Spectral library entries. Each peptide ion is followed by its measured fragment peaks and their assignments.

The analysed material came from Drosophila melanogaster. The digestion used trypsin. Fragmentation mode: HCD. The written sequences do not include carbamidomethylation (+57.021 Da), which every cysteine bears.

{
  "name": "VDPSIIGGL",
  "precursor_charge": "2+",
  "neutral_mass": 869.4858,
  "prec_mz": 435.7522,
  "mz_array": [103.7260, 110.0719, 111.2828, 115.0509, 120.0816, 126.3153, 129.1027, 132.1024, 135.4502, 136.0761, 142.9181, 143.1128, 143.1186, 144.6369, 144.6444, 147.1129, 148.0415, 165.0551, 167.0823, 169.0976, 171.1131, 175.1196, 182.0818, 183.1499, 185.0928, 187.1082, 189.1243, 199.1810, 200.1401, 201.1242, 211.0876, 211.1003, 213.0401, 215.1035, 228.1348, 246.1459, 252.1705, 270.1817, 272.1616, 280.1665, 282.1093, 298.1772, 300.1204, 303.3864, 303.4076, 337.1881, 359.2297, 381.1786, 383.2666, 395.1940, 399.1886, 411.2601, 413.2051, 468.2852, 494.2626, 507.2965, 512.2745, 523.3488, 700.3987, 705.2709, 708.5577],
  "intensity_array": [5, 4, 4, 10, 23, 4, 5, 100, 4, 12, 5, 5, 41, 4, 4, 5, 4, 5, 22, 12, 16, 8, 13, 8, 30, 17, 62, 7, 5, 9, 36, 48, 5, 16, 19, 34, 6, 10, 5, 45, 13, 41, 7, 6, 17, 7, 18, 19, 14, 10, 6, 10, 6, 6, 13, 5, 20, 5, 6, 5, 5],
  "label": ["", "", "", "", "", "", "", "y1", "", "", "", "", "", "", "", "", "", "", "", "", "y2-H2O", "", "", "", "", "a2", "y2", "", "", "", "", "", "", "b2", "y3-H2O", "y3", "", "", "", "int PSI-H2O", "int DPS-H2O", "int PSI", "int DPS", "", "", "", "y4", "b4-H2O", "", "", "b4", "int PSII", "int DPSI", "int PSIIG", "b5-H2O", "", "b5", "", "", "", ""]
}
Probability correct: 0.99

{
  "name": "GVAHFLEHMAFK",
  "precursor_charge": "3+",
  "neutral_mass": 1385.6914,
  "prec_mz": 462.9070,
  "mz_array": [104.0537, 110.0723, 119.1235, 120.0816, 120.6570, 125.5748, 129.1030, 130.0870, 131.0830, 136.0763, 136.0874, 143.1183, 147.1135, 153.3042, 157.0981, 157.1344, 175.1200, 181.1091, 209.0943, 209.1042, 233.1666, 245.1086, 257.0432, 271.1443, 281.1403, 285.1350, 294.1824, 303.3994, 334.5342, 340.4804, 356.1729, 365.2214, 367.0483, 383.2141, 384.2218, 401.2565, 444.6963, 446.1894, 446.2286, 484.2713, 496.2614, 572.3801, 580.2915, 633.3209, 673.4087, 721.4537, 729.3407, 875.4444, 1022.5157, 1173.4712],
  "intensity_array": [8, 44, 6, 52, 5, 5, 100, 23, 5, 16, 7, 6, 37, 5, 17, 8, 11, 7, 6, 27, 6, 5, 5, 7, 5, 6, 9, 70, 5, 5, 7, 7, 5, 6, 6, 6, 5, 7, 8, 7, 11, 6, 5, 7, 14, 7, 8, 7, 13, 5],
  "label": ["M immonium", "H immonium", "", "F immonium", "", "", "a2", "y1-NH3", "", "", "", "", "y1", "", "b2", "", "", "int AH-CO", "", "int AH", "", "", "", "", "", "int HF", "y2", "", "", "", "int AHF", "y3", "", "", "", "", "", "", "b8++", "", "y4", "", "y9++", "y5", "", "", "", "y7", "y8", ""]
}
Probability correct: 0.99